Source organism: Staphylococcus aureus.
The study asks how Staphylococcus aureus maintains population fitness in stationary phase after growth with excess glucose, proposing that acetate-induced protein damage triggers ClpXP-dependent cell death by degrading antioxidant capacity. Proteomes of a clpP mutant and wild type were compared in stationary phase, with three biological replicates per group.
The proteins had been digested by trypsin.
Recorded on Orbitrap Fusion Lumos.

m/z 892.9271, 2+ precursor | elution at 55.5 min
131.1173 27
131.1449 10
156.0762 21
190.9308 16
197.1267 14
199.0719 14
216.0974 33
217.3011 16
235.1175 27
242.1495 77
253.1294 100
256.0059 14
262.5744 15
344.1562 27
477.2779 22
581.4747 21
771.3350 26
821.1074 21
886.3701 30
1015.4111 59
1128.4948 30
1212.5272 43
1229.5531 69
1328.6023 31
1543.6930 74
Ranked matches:
- IQSQVTIEDGFENAPH [very strong, 99%]
Modifications: none; Chemical formula: C77H117N21O28; Calculated monoisotopic mass: 1783.8377 Da; Mass error: +1.1 ppm; Explained intensity: 77%; Bond coverage: 9 of 15; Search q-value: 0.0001; Cleavage: one end was not made by the enzyme; Residues whose order the peaks leave open: I1-Q2, S3-Q4, G10-A14
Peak annotations: 156.08 is y1, 253.13 is y2, 771.34 is y7, 886.37 is y8, 1015.41 is y9, 1128.49 is y10, 1229.55 is y11, 1328.60 is y12, 1543.69 is y14, 242.15 is b2, 235.12 is y2-H2O, 1212.53 is y11-NH3, 216.10 is int(QS), 344.16 is int(QSQ)